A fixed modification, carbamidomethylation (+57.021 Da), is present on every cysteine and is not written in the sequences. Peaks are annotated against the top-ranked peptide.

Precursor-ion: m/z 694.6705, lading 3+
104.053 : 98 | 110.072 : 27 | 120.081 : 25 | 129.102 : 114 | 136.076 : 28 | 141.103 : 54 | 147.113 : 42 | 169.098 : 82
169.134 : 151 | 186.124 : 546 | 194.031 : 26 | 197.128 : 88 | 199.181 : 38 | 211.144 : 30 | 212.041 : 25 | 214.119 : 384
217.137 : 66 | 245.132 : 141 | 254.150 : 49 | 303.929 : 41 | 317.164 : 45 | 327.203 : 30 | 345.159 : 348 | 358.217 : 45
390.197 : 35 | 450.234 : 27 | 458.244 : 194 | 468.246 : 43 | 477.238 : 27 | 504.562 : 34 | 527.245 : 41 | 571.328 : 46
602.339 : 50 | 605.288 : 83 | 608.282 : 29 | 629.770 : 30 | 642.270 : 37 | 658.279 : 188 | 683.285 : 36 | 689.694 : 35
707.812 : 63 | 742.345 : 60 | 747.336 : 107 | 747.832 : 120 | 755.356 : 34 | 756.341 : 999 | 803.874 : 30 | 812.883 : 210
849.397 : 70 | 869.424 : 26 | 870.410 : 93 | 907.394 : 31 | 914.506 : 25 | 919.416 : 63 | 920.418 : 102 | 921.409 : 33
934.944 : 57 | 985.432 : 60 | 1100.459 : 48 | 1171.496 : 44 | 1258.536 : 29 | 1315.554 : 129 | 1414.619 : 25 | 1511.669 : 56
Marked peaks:
147.113: y1+
390.197: y3+
605.288: y5+
742.345: y6+
870.410: y8+
985.432: y9+
1100.459: y10+
1171.496: y11+
1258.536: y12+
629.770: y12++
1315.554: y13+
658.279: y13++
1414.619: y14+
707.812: y14++
1511.669: y15+
756.341: y15++
812.883: y16++
869.424: y17++
934.944: y18++
214.119: b2+
345.159: b3+
458.244: b4+
571.328: b5+
129.102: y1-H2O+
747.336: y15-H2O++
747.832: y15-NH3++
803.874: y16-H2O++
186.124: a2+
317.164: a3+
169.134: internal PV-CO
197.128: internal PV
211.144: internal LP
217.137: internal ML-CO
245.132: internal ML
254.150: internal PVG
358.217: internal MLL
527.245: internal PVGSAD
104.053: immonium M
110.072: immonium H
Best match: NVMLLPVGSADDGAHSQNEK
Probability correct: 0.99
Calculated mass: 2080.9848 Da; Precursor mass error: +2.4 ppm; Share of listed intensity explained: 83%; Backbone bonds with an ion: 15 of 19; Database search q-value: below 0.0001; Protein: Cytosolic non-specific dipeptidase (Cndp2, Q9D1A2); Location: 431-450; Observed mass: 2080.990 Da; Residues whose order the peaks leave open: N1-V2, G13-A14, S16-Q17, N18-E19

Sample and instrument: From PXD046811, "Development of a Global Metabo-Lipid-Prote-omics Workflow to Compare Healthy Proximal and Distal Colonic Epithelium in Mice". The sample material stems from Mus musculus. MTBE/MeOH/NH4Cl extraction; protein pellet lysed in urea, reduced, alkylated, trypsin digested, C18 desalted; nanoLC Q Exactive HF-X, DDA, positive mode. Conditions of this sample: genotype: wild type; health: healthy. Proteolysis: trypsin. Instrument and fragmentation method: Q Exactive HF-X, HCD.